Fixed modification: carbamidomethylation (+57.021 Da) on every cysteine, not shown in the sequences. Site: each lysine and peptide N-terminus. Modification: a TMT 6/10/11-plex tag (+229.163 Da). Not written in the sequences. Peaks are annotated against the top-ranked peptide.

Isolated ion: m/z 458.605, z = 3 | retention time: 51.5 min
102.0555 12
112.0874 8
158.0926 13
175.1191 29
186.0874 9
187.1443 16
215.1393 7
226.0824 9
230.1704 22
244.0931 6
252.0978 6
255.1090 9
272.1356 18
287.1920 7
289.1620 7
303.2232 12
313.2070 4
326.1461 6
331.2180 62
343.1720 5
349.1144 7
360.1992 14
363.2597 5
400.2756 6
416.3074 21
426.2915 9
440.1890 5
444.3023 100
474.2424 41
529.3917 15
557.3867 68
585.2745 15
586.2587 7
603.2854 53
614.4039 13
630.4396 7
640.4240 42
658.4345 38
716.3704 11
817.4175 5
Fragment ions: y1 175.12 | y2 289.16 | y3 360.20 | y4 474.24 | y5 603.29 | y6 716.37 | y7 817.42 | b1 331.22 | b2 444.30 | b3 557.39 | b4 658.43 | y1-NH3 158.09 | y2-NH3 272.14 | y3-NH3 343.17 | y5-H2O 585.27 | y5-NH3 586.26 | b2-H2O 426.29 | b4-H2O 640.42 | a1 303.22 | a2 416.31 | a3 529.39 | a4 630.44 | int. NA 186.09 | int. LT-CO 187.14 | int. LT 215.14 | int. EN-H2O 226.08 | int. EN 244.09 | immonium E 102.06 | immonium R-NH3 112.09 | intact tag 230.17
Peptide call: TLLTIENANR, confident, 99%
Modifications: only the fixed ones | Formula: C56[13C]4H105N16[15N]O19 | Monoisotopic mass: 1372.7877 Da | Cleavages seen: 9 of 9 | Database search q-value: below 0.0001 | Protein: Titin (Ttn, A2ASS6) | Location: 28029-28038 | Taxon: Mus musculus | Order taken from the database: none

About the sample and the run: Sample species: Mus musculus. Recorded for this sample: material: skeletal muscle. The digesting enzyme was trypsin. The data come from Q Exactive HF.